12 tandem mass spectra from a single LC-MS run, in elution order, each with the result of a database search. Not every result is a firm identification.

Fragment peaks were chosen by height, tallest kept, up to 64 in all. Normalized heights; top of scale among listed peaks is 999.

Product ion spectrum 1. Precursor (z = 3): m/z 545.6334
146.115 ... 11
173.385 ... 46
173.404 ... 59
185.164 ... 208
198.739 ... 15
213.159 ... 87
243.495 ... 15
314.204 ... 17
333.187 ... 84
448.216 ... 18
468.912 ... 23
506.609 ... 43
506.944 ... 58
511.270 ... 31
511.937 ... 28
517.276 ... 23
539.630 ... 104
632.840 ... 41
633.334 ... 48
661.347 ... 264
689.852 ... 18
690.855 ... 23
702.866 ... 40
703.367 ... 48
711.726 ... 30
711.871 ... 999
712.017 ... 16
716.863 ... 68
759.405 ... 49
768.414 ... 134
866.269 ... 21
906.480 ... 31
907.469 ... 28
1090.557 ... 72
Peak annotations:
m/z 333.187: y3+
m/z 448.216: y4+
m/z 906.480: y8+
m/z 632.840: y11++
m/z 661.347: y12++
m/z 711.871: y13++
m/z 768.414: y14++
m/z 213.159: b2+
m/z 314.204: b3+
m/z 702.866: y13-H2O++
m/z 703.367: y13-NH3++
m/z 759.405: y14-H2O++
m/z 185.164: a2+
m/z 539.630: precursor-H2O+++
Peptide call: VLTGTTRPVYVDGTR
ID confidence: high, 99%
Modified residues: none; Error: -0.2 ppm; Bond coverage: 7 of 14; From protein: Leucine-binding protein domain-containing protein (FEAC_01550, A0A0D8FY18); Cleavage: one end was not made by the enzyme

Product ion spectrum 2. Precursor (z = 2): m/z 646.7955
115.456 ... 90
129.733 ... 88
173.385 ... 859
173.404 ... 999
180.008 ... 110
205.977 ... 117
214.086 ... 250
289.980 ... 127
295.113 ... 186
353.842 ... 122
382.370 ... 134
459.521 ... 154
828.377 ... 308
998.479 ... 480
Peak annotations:
m/z 828.377: y8+
m/z 998.479: y10+
m/z 295.113: b2+
Peptide call: FM[Oxidation]AVSSYGDATK
ID confidence: low, 60%
Other possibilities: something else (low, 40%)

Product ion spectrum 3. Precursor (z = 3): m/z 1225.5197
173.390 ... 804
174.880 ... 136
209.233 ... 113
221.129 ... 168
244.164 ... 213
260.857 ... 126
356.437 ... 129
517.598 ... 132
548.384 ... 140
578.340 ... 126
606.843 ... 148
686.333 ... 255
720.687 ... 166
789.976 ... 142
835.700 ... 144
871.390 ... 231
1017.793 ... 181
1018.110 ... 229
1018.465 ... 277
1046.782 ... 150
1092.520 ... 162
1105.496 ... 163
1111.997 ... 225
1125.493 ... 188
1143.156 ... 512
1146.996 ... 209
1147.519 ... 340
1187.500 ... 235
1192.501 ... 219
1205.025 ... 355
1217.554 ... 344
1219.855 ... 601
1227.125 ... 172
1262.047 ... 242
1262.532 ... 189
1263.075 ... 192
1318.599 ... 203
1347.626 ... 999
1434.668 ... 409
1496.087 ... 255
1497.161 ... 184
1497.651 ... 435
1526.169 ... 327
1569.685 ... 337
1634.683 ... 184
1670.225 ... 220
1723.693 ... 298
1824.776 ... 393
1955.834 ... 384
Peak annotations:
m/z 686.333: y5+
m/z 871.390: y14++
m/z 1111.997: y18++
m/z 1147.519: y19++
m/z 1205.025: y20++
m/z 1262.047: y21++
m/z 1318.599: y22++
m/z 1497.651: y25++
m/z 1526.169: y26++
m/z 1569.685: y27++
m/z 221.129: a2+
m/z 1219.855: precursor-NH3+++
Peptide call: TFC[Carbamidomethyl]QSGPC[Carbamidomethyl]TINN[Deamidated]AHNTESFTFYTGN[Deamidated]HPHNYR
ID confidence: medium, 65%
Other possibilities: TFC[Carbamidomethyl]QSGPC[Carbamidomethyl]TINN[Deamidated]AHN[Deamidated]TESFTFYTGNHPHNYR (very low, 10%); TFC[Carbamidomethyl]QSGPC[Carbamidomethyl]TIN[Deamidated]NAHNTESFTFYTGN[Deamidated]HPHNYR (very low, 5%); something else (very low, 20%)
Positional isomers that this scan does not fully resolve.
From protein: Uncharacterized protein (FEAC_24950, A0A0D8FU75)

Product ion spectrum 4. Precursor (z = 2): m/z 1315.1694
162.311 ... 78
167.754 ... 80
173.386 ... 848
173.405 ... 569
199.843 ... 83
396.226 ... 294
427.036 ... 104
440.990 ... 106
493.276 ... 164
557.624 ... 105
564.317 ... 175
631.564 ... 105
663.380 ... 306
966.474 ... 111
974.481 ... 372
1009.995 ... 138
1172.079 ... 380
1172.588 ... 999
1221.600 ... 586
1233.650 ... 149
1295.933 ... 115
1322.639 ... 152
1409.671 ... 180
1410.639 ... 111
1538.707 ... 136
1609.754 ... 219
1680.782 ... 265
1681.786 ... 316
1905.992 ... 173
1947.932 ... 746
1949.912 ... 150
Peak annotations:
m/z 966.474: y9+
m/z 1221.600: y12+
m/z 1322.639: y13+
m/z 1409.671: y14+
m/z 1538.707: y15+
m/z 1609.754: y16+
m/z 1680.782: y17+
m/z 1947.932: y20+
m/z 974.481: y20++
m/z 1009.995: y21++
m/z 1172.079: y25++
m/z 1905.992: b22+
m/z 663.380: b8-H2O+
m/z 396.226: int(PGGLA)
m/z 493.276: int(PGGLAP)
m/z 1172.588: y25++ isotope
m/z 1681.786: y17+ isotope
Peptide call: VSVPGGLAPGIAAESTPTGATASTTQMR at M+1
ID confidence: fairly high, 90%
Modified residues: none; Bond coverage: 11 of 27; From protein: Pseudomonalisin (pcp3, A0A0D8FWC4)

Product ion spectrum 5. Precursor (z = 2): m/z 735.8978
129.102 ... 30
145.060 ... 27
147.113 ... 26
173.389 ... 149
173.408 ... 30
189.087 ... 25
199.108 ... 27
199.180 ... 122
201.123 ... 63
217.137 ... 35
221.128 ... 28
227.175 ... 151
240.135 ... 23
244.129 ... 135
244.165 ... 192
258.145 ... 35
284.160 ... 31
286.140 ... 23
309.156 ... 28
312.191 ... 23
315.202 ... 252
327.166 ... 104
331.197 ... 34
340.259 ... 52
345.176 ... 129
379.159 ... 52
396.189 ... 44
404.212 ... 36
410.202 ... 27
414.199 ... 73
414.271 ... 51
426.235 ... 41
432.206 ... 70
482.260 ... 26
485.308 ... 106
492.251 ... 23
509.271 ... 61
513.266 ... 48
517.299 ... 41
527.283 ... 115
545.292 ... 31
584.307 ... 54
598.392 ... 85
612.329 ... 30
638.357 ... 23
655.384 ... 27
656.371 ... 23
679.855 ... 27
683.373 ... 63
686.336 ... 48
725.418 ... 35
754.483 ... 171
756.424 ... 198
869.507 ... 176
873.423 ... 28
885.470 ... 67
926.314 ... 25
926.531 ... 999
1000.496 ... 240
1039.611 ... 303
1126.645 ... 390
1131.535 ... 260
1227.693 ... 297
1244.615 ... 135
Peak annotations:
m/z 147.113: y1+
m/z 244.165: y2+
m/z 331.197: y3+
m/z 756.424: y8+
m/z 885.470: y9+
m/z 1000.496: y10+
m/z 1131.535: y11+
m/z 1244.615: y12+
m/z 227.175: b2+
m/z 340.259: b3+
m/z 129.102: y1-H2O+
m/z 199.180: a2+
m/z 240.135: int(GLS-H2O)
m/z 258.145: int(GLS)
m/z 426.235: int(PSAGL)
m/z 513.266: int(PSAGLS)
Peptide call: LLIMDEPSAGLSPK
ID confidence: high, 99%
Modified residues: none; Error: +0.7 ppm; Bond coverage: 8 of 13; From protein: High-affinity branched-chain amino acid transport ATP-binding protein LivF (livF4, A0A0D8FT04); Cleavage: one end was not made by the enzyme

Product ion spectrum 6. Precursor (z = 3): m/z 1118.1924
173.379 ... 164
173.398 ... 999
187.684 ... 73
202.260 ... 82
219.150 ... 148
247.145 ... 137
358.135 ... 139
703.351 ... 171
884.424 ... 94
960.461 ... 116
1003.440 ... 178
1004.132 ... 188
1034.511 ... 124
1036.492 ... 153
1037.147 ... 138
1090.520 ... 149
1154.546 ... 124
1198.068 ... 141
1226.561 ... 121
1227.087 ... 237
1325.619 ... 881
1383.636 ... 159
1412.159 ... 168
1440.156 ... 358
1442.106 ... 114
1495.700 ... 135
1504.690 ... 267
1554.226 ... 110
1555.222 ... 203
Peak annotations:
m/z 960.461: y8+
m/z 1090.520: y19++
m/z 1154.546: y21++
m/z 1198.068: y22++
m/z 1226.561: y23++
m/z 1325.619: y25++
m/z 1440.156: y28++
m/z 247.145: b2+
m/z 703.351: b7+
m/z 884.424: b9-NH3+
m/z 219.150: a2+
m/z 358.135: int(QGGD)
Peptide call: FVVQGGDPTGSGAGGPGYQFRDELPNPGEYQR
ID confidence: fairly high, 90%
Modified residues: none; Error: +0.3 ppm; Bond coverage: 8 of 31; From protein: Peptidyl-prolyl cis-trans isomerase (ppiB, A0A0D8FWD5); Cleavage: one end was not made by the enzyme

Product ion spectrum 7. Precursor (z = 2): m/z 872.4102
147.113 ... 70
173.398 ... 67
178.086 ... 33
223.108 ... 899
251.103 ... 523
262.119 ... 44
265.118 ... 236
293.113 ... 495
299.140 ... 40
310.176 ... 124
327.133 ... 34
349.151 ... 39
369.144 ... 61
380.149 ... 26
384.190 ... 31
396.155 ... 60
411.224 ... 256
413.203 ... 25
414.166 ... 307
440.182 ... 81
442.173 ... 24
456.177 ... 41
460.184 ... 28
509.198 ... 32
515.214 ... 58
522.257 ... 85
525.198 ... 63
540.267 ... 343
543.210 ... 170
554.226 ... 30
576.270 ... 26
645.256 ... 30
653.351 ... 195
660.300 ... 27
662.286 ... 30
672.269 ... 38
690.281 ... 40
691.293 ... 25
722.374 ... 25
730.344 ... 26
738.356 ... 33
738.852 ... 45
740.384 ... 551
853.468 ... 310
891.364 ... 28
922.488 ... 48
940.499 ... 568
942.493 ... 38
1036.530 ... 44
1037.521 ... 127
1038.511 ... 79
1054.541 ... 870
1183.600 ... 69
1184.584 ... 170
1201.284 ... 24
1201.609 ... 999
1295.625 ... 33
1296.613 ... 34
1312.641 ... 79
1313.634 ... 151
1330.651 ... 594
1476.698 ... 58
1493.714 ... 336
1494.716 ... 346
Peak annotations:
m/z 147.113: y1+
m/z 310.176: y2+
m/z 411.224: y3+
m/z 540.267: y4+
m/z 653.351: y5+
m/z 740.384: y6+
m/z 853.468: y7+
m/z 940.499: y8+
m/z 1054.541: y9+
m/z 1201.609: y10+
m/z 1330.651: y11+
m/z 1493.714: y12+
m/z 251.103: b2+
m/z 414.166: b3+
m/z 543.210: b4+
m/z 690.281: b5+
m/z 522.257: y4-H2O+
m/z 722.374: y6-H2O+
m/z 922.488: y8-H2O+
m/z 1036.530: y9-H2O+
m/z 1037.521: y9-NH3+
m/z 1183.600: y10-H2O+
m/z 1184.584: y10-NH3+
m/z 1312.641: y11-H2O+
m/z 1313.634: y11-NH3+
m/z 1476.698: y12-NH3+
m/z 738.356: y12-H2O++
m/z 738.852: y12-NH3++
m/z 396.155: b3-H2O+
m/z 525.198: b4-H2O+
m/z 672.269: b5-H2O+
m/z 223.108: a2+
m/z 515.214: a4+
m/z 662.286: a5+
m/z 262.119: int(FN)
m/z 265.118: int(TY)
m/z 293.113: int(YQ[Deamidated])
m/z 299.140: int(YY-CO)
m/z 327.133: int(YY)
m/z 349.151: int(FNS)
m/z 440.182: int(YQ[Deamidated]F)
m/z 456.177: int(YYQ[Deamidated])
m/z 554.226: int(YQ[Deamidated]FN)
m/z 1494.716: y12+ isotope
Peptide call: SYYQ[Deamidated]FNSLSIETYK
ID confidence: high, 99%
Modified residues: deamidation on Q4; Error: +1.1 ppm; Bond coverage: 12 of 13; From protein: Uncharacterized protein (FEAC_18960, A0A0D8FVY4)

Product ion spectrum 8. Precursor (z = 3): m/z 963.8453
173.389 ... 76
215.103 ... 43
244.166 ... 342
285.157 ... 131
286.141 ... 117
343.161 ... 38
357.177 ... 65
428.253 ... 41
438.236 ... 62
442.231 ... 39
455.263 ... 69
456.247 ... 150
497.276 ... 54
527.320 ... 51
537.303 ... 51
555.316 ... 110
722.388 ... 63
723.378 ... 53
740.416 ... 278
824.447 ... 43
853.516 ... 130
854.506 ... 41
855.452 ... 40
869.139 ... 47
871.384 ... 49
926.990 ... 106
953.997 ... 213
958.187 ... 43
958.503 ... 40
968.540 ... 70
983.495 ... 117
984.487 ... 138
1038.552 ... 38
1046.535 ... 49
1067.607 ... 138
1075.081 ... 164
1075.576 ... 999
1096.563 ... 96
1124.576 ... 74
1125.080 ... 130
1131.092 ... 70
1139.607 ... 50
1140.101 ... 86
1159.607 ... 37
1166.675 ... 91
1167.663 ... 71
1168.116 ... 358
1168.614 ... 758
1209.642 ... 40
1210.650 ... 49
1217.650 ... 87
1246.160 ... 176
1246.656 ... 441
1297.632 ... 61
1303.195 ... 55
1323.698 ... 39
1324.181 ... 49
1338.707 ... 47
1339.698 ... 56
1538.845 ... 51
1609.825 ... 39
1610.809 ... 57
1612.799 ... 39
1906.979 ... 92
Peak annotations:
m/z 244.166: y2+
m/z 853.516: y8+
m/z 968.540: y9+
m/z 1067.607: y10+
m/z 1166.675: y11+
m/z 1538.845: y15+
m/z 926.990: y18++
m/z 1075.576: y21++
m/z 1139.607: y22++
m/z 1168.116: y23++
m/z 1217.650: y24++
m/z 1246.160: y25++
m/z 215.103: b2+
m/z 286.141: b3+
m/z 456.247: b5+
m/z 555.316: b6+
m/z 1323.698: b27++
m/z 1131.092: y22-NH3++
m/z 1159.607: y23-NH3++
m/z 438.236: b5-H2O+
m/z 537.303: b6-H2O+
m/z 722.388: b8-H2O+
m/z 428.253: a5+
m/z 527.320: a6+
m/z 285.157: int(VGQ)
m/z 357.177: int(N[Deamidated]ALG)
m/z 497.276: int(PGVKD)
m/z 1140.101: y22++ isotope
m/z 1168.614: y23++ isotope
m/z 1246.656: y25++ isotope
Peptide call: VN[Deamidated]ALGVGQPSIGQ[Deamidated]QGSDIVVDLPGVKDPK
ID confidence: low, 45%
Other possibilities: VN[Deamidated]ALGVGQPSIGQQ[Deamidated]GSDIVVDLPGVKDPK (low, 45%)
Positional isomers that this scan does not fully resolve.
From protein: Protein translocase subunit SecD (secD, A0A0D8FXC6)

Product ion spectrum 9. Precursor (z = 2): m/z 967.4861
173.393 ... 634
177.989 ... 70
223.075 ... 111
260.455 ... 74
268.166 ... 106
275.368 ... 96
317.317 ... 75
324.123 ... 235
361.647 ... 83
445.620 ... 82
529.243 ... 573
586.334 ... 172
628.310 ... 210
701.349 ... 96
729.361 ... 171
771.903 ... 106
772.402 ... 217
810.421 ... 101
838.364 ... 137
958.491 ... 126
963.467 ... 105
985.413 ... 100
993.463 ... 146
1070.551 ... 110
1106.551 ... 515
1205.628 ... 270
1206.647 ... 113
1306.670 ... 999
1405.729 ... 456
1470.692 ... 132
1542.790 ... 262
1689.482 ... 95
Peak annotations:
m/z 586.334: y6+
m/z 701.349: y7+
m/z 993.463: y9+
m/z 1106.551: y10+
m/z 1205.628: y11+
m/z 1306.670: y12+
m/z 1405.729: y13+
m/z 1542.790: y14+
m/z 771.903: y14++
m/z 529.243: b4+
m/z 628.310: b5+
m/z 729.361: b6+
m/z 1070.551: b9+
m/z 810.421: b7-H2O+
m/z 958.491: precursor-H2O++
m/z 268.166: int(GPL)
Peptide call: [Formyl]-TYVHVTVLEYDSGGPLR
ID confidence: medium, 80%
Other possibilities: something else (very low, 20%)

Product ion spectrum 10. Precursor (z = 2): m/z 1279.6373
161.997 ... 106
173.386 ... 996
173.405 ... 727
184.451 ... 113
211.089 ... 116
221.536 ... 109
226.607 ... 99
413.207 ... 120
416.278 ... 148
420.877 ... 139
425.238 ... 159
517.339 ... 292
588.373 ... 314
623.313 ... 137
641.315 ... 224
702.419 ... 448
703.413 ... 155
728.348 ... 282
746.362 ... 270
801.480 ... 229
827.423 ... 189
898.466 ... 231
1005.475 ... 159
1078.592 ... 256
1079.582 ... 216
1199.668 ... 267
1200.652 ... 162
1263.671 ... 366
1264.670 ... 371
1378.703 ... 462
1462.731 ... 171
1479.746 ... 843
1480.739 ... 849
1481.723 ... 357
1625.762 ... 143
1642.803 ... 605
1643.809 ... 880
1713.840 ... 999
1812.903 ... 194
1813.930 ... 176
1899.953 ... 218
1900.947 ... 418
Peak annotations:
m/z 517.339: y5+
m/z 588.373: y6+
m/z 702.419: y7+
m/z 801.480: y8+
m/z 1078.592: y10+
m/z 1263.671: y12+
m/z 1378.703: y13+
m/z 1479.746: y14+
m/z 1642.803: y15+
m/z 1713.840: y16+
m/z 1812.903: y17+
m/z 1899.953: y18+
m/z 746.362: b7+
m/z 1462.731: y14-NH3+
m/z 1625.762: y15-NH3+
m/z 425.238: b4-H2O+
m/z 641.315: b6-H2O+
m/z 728.348: b7-H2O+
m/z 827.423: b8-H2O+
m/z 898.466: b9-H2O+
m/z 1264.670: y12+ isotope
m/z 1480.739: y14+ isotope
m/z 1643.809: y15+ isotope
m/z 1900.947: y18+ isotope
Peptide call: N[Deamidated]LLTSESVAYTN[Deamidated]GQNYVNATGLVK
ID confidence: fairly high, 85%
Other possibilities: N[Deamidated]LLTSESVAYTNGQ[Deamidated]NYVNATGLVK (very low, 10%)
Positional isomers that this scan does not fully resolve.
Modified residues: deamidation on N1 and deamidation on N12; Error: +2.1 ppm; Bond coverage: 12 of 23; From protein: Type II secretion system protein G (epsG, A0A0D8FU61)

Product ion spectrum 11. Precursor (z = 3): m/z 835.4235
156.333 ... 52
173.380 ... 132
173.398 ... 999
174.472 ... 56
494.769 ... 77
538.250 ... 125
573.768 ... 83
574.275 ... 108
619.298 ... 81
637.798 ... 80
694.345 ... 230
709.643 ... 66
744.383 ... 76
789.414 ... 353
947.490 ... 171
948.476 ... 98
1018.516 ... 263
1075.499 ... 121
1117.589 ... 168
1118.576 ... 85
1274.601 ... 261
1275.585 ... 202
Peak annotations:
m/z 619.298: y5+
m/z 789.414: y7+
m/z 947.490: y9+
m/z 1018.516: y10+
m/z 1117.589: y11+
m/z 1075.499: b10+
m/z 1274.601: b12+
Peptide call: PLEGFTETEAAQLVASAGIEEVSR
ID confidence: fairly high, 90%
Modified residues: none; Error: +1.8 ppm; Bond coverage: 7 of 23; From protein: Succinate--CoA ligase [ADP-forming] subunit beta (sucC, A0A0D8FTE7); Cleavage: one end was not made by the enzyme

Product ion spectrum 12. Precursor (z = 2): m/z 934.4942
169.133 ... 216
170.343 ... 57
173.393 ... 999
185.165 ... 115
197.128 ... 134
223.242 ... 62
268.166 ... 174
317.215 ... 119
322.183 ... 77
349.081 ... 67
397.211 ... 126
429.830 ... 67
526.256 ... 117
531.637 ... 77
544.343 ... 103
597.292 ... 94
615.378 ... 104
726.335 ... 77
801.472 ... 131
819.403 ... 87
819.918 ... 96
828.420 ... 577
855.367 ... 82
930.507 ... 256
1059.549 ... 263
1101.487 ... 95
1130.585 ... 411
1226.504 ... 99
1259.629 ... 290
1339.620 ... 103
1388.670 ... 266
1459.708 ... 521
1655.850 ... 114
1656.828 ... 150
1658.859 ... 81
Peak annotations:
m/z 317.215: y3+
m/z 544.343: y5+
m/z 615.378: y6+
m/z 801.472: y7+
m/z 930.507: y8+
m/z 1059.549: y9+
m/z 1130.585: y10+
m/z 1259.629: y11+
m/z 1388.670: y12+
m/z 1459.708: y13+
m/z 828.420: y15++
m/z 819.403: y15-H2O++
m/z 185.165: a2+
m/z 169.133: int(PV-CO)
m/z 197.128: int(PV)
m/z 268.166: int(PVA)
m/z 397.211: int(PVAQ[Deamidated])
m/z 597.292: int(PVAQ[Deamidated]EA)
Peptide call: VLPVAQ[Deamidated]EAEEWANIVAK
ID confidence: high, 99%
Modified residues: deamidation on Q6; Error: +0.6 ppm; Bond coverage: 11 of 16; From protein: Threonine--tRNA ligase (thrZ, A0A0D8FXE8)

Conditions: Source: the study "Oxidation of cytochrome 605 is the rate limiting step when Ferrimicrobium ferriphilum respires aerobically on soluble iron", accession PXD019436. Taxonomy: Ferrimicrobium acidiphilum DSM 19497. Conditions of this sample: run type: fraction series; strain: DSM 19497; material: cells; fraction: basic reverse phase fraction 10. Digested with trypsin. Setup: Orbitrap Fusion, HCD.